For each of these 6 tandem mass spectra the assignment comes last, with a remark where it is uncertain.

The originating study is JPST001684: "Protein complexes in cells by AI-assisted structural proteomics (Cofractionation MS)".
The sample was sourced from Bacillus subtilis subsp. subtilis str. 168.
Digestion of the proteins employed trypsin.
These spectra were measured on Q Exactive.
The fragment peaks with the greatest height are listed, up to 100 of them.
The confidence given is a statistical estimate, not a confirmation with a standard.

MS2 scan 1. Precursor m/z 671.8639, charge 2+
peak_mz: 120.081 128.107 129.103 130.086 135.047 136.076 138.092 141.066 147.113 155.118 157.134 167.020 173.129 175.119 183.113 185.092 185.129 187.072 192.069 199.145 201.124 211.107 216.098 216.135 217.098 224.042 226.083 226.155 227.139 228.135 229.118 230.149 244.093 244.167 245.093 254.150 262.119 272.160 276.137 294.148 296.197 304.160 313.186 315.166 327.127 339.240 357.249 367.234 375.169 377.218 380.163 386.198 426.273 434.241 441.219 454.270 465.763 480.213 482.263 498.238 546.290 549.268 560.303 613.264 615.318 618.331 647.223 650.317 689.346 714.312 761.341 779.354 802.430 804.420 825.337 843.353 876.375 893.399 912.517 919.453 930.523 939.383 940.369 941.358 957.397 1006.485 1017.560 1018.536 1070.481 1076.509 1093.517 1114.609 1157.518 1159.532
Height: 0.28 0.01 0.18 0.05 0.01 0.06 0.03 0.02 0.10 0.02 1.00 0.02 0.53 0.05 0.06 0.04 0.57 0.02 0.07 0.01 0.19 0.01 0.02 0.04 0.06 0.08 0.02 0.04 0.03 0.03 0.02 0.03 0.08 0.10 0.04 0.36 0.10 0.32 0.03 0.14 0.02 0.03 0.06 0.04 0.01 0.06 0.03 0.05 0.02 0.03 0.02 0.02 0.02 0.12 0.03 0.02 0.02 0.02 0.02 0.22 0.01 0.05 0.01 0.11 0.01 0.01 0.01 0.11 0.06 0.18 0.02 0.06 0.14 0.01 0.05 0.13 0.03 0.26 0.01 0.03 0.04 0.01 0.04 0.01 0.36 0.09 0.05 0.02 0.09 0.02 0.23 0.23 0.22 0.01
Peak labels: {"175.119": "y(1) +R", "304.160": "y(2) +E", "560.303": "y(4) +LE[+14.0157]", "689.346": "y(5) +E", "802.430": "y(6) +L", "930.523": "y(7) +K", "465.763": "y(7)++", "1017.560": "y(8) +S", "1114.609": "y(9) +P", "615.318": "y(10)++ +D", "229.118": "b(2) +ID", "912.517": "y(7)-H2O", "211.107": "b(2)-H2O", "201.124": "a(2)"}
Shortlist:
1. IDPSKLELE[+14.0157]ER (25%)
2. IDPSKLE[+14.0157]LEER (15%)

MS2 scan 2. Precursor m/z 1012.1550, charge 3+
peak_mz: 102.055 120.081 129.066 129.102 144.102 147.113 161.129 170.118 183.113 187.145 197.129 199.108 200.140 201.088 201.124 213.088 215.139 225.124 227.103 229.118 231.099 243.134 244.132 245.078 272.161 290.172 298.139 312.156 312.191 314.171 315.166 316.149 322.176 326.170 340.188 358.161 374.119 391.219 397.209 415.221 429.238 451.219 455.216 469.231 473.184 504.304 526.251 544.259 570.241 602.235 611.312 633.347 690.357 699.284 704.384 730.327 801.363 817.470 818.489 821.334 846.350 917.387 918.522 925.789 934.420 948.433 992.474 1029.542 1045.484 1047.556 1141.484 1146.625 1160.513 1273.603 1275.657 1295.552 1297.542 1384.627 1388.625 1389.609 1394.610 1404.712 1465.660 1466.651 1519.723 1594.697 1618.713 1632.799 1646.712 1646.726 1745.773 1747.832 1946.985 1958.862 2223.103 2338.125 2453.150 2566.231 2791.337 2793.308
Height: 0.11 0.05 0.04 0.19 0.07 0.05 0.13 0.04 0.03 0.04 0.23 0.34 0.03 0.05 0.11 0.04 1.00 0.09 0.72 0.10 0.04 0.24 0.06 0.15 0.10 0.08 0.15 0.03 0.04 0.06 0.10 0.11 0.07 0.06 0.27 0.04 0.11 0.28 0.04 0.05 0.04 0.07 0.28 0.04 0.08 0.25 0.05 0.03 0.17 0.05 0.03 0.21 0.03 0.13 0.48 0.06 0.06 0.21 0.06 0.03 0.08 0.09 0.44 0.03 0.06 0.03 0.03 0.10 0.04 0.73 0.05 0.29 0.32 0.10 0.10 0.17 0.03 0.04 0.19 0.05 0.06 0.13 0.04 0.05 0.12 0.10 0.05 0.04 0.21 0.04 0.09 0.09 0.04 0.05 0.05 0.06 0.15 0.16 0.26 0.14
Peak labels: no assignments
Shortlist: unknown

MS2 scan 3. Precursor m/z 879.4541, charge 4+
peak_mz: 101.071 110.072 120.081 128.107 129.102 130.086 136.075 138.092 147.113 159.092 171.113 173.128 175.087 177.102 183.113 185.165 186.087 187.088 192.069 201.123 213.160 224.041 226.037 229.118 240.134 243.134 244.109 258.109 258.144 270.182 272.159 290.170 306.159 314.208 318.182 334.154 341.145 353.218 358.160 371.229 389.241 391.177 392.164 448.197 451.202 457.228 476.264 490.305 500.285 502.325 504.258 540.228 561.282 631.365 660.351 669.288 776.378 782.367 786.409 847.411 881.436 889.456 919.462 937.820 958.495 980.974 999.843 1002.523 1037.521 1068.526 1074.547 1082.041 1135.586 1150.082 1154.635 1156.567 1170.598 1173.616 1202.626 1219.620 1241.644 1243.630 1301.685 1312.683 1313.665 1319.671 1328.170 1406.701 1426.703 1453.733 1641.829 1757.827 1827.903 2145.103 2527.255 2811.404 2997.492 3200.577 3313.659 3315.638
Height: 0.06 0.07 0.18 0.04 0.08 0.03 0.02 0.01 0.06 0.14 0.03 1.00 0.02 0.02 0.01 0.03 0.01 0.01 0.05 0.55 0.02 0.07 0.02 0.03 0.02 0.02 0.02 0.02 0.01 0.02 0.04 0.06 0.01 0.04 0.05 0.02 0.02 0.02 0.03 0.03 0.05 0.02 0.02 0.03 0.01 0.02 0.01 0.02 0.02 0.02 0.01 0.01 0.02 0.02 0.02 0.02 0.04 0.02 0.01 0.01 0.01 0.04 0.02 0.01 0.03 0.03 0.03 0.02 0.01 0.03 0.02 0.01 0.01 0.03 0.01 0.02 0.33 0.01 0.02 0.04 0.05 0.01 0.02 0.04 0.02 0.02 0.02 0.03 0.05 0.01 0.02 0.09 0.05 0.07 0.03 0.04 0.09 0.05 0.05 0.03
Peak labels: {"147.113": "y(1) +K", "290.170": "y(2) +E[+14.0157]", "389.241": "y(3) +V", "502.325": "y(4) +I", "631.365": "y(5) +E", "1170.598": "y(10)", "1241.644": "y(11) +A", "1312.683": "y(12) +A", "1426.703": "y(13) +N", "1150.082": "y(21)++", "2527.255": "y(23) +DL", "1328.170": "y(24)++ +Q", "2811.404": "y(26) +GV", "937.820": "y(26)+++", "2997.492": "y(27) +W", "999.843": "y(27)+++", "201.123": "b(2) +TV", "314.208": "b(3) +L", "371.229": "b(4) +G", "919.462": "b(26)+++", "129.102": "y(1)-H2O", "130.086": "y(1)-NH3", "272.159": "y(2)-H2O", "2145.103": "y(20)-NH3", "1319.671": "y(24)-NH3++", "183.113": "b(2)-H2O", "353.218": "b(4)-H2O", "500.285": "b(5)-H2O", "173.128": "a(2)", "171.113": "internal LG", "185.165": "internal VL-CO", "186.087": "internal NA", "213.160": "internal VL", "229.118": "internal DL", "240.134": "internal AAP", "243.134": "internal IE", "244.109": "internal WG", "258.109": "internal QE", "270.182": "internal VLG", "306.159": "internal FW-CO", "318.182": "internal LGF", "334.154": "internal FW", "341.145": "internal PDQ", "391.177": "internal GFW", "448.197": "internal GFWG", "504.258": "internal LGFW", "669.288": "internal PDQAQE", "101.071": "imm(Q)", "110.072": "imm(H)", "120.081": "imm(F)", "159.092": "imm(W)"}
Shortlist:
1. TVLGFWGVQDLHTVVIEGHNAAPDQAQEIVE[+14.0157]K (90%)
Elemental formula: C158H244N42O49 | Calculated monoisotopic mass: 3513.7892 Da | Order not fixed by the main ion series: T1-V2, G7-V8, D10-L11, H12-H19, P23-A26

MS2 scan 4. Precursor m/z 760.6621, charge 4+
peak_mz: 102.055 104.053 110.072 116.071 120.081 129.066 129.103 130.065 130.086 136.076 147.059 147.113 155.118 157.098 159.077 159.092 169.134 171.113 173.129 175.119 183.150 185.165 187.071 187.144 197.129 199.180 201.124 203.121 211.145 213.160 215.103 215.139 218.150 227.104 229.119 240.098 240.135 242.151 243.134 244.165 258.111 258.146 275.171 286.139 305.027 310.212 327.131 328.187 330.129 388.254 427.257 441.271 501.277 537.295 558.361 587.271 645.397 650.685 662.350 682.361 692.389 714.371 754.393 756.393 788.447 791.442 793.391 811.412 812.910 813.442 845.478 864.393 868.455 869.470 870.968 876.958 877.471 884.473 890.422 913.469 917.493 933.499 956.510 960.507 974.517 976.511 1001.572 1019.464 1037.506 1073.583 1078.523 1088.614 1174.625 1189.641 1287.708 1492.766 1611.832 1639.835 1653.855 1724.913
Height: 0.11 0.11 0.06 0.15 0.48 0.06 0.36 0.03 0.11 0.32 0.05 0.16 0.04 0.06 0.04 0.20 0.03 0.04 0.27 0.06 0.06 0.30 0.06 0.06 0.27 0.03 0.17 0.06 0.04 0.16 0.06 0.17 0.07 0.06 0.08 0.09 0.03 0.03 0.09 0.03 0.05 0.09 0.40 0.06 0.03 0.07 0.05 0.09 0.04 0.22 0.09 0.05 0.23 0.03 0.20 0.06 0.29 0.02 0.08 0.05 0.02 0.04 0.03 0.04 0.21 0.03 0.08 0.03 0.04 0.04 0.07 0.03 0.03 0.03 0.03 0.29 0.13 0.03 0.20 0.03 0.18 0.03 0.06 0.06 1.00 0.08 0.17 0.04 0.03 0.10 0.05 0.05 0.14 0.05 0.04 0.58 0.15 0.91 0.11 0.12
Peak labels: {"147.113": "y(1) +K", "218.150": "y(2) +A", "275.171": "y(3) +G", "388.254": "y(4) +I", "558.361": "y(6) +GL", "645.397": "y(7) +S", "788.447": "y(8) +E[+14.0157]", "917.493": "y(9) +E", "974.517": "y(10) +G", "1073.583": "y(11) +V", "537.295": "y(11)++", "1174.625": "y(12) +T", "1287.708": "y(13) +I", "213.160": "b(2) +VL", "682.361": "b(12)++", "1492.766": "b(13) +E", "1639.835": "b(14) +F", "876.958": "b(15)++ +I", "933.499": "b(16)++ +I", "129.103": "y(1)-H2O", "130.086": "y(1)-NH3", "201.124": "y(2)-NH3", "258.146": "y(3)-NH3", "956.510": "y(10)-H2O", "692.389": "y(14)-NH3++", "811.412": "b(14)-H2O++", "868.455": "b(15)-NH3++", "185.165": "a(2)", "1611.832": "a(14)", "756.393": "precursor-NH3++++", "129.066": "internal GA", "157.098": "internal VG", "159.077": "internal GT", "171.113": "internal GL", "187.071": "internal GE", "187.144": "internal TI-CO", "197.129": "internal TI-H2O", "215.139": "internal TI", "242.151": "internal IGA", "243.134": "internal IE", "286.139": "internal VGE", "330.129": "internal GEE[+14.0157]", "102.055": "imm(E)", "110.072": "imm(H)", "120.081": "imm(F)"}
Shortlist:
1. VLKEENIEHGTIEFIITVGEE[+14.0157]SGLIGAK (85%)
Elemental formula: C136H223N33O45 | Calculated monoisotopic mass: 3038.6176 Da | Order not fixed by the main ion series: V1-L2, K3-I12, G23-L24

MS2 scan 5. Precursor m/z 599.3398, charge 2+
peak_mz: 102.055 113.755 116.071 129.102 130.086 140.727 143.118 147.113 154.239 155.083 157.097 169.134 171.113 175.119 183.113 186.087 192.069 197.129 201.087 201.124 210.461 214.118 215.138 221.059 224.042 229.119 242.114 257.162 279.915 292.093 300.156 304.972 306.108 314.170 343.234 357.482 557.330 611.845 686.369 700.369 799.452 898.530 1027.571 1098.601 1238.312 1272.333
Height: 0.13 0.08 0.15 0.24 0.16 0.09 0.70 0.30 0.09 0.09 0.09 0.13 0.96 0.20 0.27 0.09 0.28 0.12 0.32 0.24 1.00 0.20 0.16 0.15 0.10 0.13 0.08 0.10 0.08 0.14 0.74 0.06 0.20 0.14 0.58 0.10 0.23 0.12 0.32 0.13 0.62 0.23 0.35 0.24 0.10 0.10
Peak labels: {"147.113": "y(1) +K", "343.234": "y(3) +PV", "557.330": "y(5) +AE[+14.0157]", "686.369": "y(6) +E", "799.452": "y(7) +I", "898.530": "y(8) +V", "1027.571": "y(9) +E", "1098.601": "y(10) +A", "171.113": "b(2) +VA", "300.156": "b(3) +E", "129.102": "y(1)-H2O", "130.086": "y(1)-NH3", "143.118": "a(2)", "169.134": "internal PV-CO", "197.129": "internal PV", "201.087": "internal AE", "201.124": "internal EV-CO", "229.119": "internal EV", "314.170": "internal IEA", "102.055": "imm(E)"}
Shortlist:
1. VAEVIEAE[+14.0157]PVK (85%)
Elemental formula: C54H92N12O18 | Calculated monoisotopic mass: 1196.6653 Da | Order not fixed by the main ion series: A7-E8, P9-V10

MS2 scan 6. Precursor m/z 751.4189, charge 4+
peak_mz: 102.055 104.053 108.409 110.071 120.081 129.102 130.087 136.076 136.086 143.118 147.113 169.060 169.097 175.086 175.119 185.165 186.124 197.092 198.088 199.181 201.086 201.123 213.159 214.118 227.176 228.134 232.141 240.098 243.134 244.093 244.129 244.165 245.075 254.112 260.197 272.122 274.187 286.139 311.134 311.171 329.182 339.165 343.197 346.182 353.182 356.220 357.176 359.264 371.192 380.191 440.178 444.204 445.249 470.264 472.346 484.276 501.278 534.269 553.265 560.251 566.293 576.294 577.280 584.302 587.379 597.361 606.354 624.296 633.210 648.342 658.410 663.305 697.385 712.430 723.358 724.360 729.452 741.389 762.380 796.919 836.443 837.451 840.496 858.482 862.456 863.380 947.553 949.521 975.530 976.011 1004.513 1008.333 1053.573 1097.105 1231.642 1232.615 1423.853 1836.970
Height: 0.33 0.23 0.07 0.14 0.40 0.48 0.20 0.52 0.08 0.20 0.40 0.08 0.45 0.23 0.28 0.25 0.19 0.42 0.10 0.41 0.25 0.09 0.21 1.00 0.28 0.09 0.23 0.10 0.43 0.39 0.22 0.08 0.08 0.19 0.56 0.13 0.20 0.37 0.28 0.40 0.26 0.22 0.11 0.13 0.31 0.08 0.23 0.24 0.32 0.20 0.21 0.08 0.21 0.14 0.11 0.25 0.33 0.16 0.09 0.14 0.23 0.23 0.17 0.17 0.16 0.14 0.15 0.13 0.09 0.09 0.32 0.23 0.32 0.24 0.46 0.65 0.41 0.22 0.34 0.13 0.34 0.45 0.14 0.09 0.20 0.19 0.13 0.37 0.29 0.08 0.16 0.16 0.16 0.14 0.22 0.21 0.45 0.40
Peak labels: {"147.113": "y(1) +K", "260.197": "y(2) +I", "359.264": "y(3) +V", "472.346": "y(4) +L", "587.379": "y(5) +D", "658.410": "y(6) +A", "729.452": "y(7) +A", "858.482": "y(8) +E", "1231.642": "y(11) +GW[+15.9949]N", "741.389": "y(13)++ +HL", "862.456": "y(15)++ +LE", "1836.970": "y(16) +L", "975.530": "y(17)++ +L", "1053.573": "y(19)++ +GV", "1097.105": "y(20)++ +S", "214.118": "b(2) +VN", "311.171": "b(3) +P", "584.302": "b(6) +SSV", "697.385": "b(7) +I", "129.102": "y(1)-H2O", "130.087": "y(1)-NH3", "712.430": "y(7)-NH3", "356.220": "y(7)-H2O++", "840.496": "y(8)-H2O", "796.919": "y(14)-H2O++", "197.092": "b(2)-NH3", "380.191": "b(4)-H2O", "566.293": "b(6)-H2O", "186.124": "a(2)", "244.129": "internal SGV", "254.112": "internal PSS-H2O", "272.122": "internal PSS", "371.192": "internal PSSV", "484.276": "internal PSSVI", "597.361": "internal PSSVIL", "102.055": "imm(E)", "110.071": "imm(H)"}
Shortlist:
1. VNPSSVILSGVLLLEHLGW[+15.9949]NEAADLVIK (70%)